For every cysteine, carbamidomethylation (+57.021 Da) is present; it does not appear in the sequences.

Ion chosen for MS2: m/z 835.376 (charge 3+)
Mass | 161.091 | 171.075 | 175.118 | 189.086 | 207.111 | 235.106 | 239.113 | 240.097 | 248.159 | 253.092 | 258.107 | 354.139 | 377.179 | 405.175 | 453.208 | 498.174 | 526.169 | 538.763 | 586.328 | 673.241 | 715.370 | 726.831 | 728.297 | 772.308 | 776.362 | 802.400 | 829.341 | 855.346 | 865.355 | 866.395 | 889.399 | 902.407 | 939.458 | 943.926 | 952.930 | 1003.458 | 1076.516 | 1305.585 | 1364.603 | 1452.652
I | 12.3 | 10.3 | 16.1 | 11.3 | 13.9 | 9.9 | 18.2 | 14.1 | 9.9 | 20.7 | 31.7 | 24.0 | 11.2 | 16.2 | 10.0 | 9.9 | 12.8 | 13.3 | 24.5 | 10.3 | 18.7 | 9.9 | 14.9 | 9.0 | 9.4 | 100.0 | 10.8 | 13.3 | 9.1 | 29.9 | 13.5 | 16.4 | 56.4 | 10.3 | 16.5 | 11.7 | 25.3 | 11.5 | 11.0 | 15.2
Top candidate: TSSFLTHDVFNN[Deamidated]HHSESQLM[Oxidation]R (confidence 55%); TSSFLTHDVFN[Deamidated]NHHSESQLM[Oxidation]R (confidence 30%); anything else (confidence 15%)
The peaks do not settle the modification site.
Source protein: Glycine dehydrogenase (decarboxylating) (gcvP, A5FMT0); Residues: 462-482; Organism: Flavobacterium johnsoniae
Marked peaks for the first candidate:
- 161.091: a(2)
- 171.075: b(2)-H2O
- 175.118: y(1)
- 189.086: b(2)
- 258.107: b(3)-H2O
- 354.139: int(THD)
- 405.175: b(4)-H2O
- 453.208: int(THDV)
- 586.328: y(5)-CH4SO
- 715.370: y(6)-CH4SO
- 802.400: y(7)-CH4SO
- 866.395: y(7)
- 889.399: b(8)
- 939.458: y(8)-CH4SO
- 1003.458: y(8)
- 1076.516: y(9)-CH4SO
- 1305.585: y(11)-CH4SO
- 1364.603: b(12)
- 1452.652: y(12)-CH4SO

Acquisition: Origin (species): Flavobacterium johnsoniae UW101. Recorded for this sample: strain: UW101; material: soluble fraction; extract: SDS-PAGE gel bands, trypsin digest. Digestion protease: trypsin. Mass spectrometer used: Orbitrap Fusion Lumos.